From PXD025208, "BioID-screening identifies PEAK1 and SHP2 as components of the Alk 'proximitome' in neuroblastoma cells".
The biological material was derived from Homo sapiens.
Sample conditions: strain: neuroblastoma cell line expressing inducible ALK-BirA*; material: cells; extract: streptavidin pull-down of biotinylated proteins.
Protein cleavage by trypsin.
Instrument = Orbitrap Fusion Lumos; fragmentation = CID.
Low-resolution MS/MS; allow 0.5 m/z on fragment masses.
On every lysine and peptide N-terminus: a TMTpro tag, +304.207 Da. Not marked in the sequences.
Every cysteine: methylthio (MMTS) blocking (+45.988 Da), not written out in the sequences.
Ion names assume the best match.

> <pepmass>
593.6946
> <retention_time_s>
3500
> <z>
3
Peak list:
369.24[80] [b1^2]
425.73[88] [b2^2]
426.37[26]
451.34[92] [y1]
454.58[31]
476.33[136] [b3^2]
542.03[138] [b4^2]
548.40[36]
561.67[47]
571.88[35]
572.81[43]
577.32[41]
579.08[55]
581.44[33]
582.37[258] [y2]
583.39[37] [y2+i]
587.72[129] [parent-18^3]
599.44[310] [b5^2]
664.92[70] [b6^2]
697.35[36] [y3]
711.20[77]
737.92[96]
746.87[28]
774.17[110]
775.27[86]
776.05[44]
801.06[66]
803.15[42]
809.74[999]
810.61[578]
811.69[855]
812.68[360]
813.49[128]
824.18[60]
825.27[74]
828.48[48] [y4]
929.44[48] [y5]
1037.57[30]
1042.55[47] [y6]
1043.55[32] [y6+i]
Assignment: KLTMDMK
Est. probability: 99%
Elemental formula: C60[13C]21H142N12[15N]6O20S2; Theoretical neutral mass: 1778.0616 Da; Intensity explained: 28%; From protein: Macoilin (MACO1, Q8N5G2); Order taken from the database: none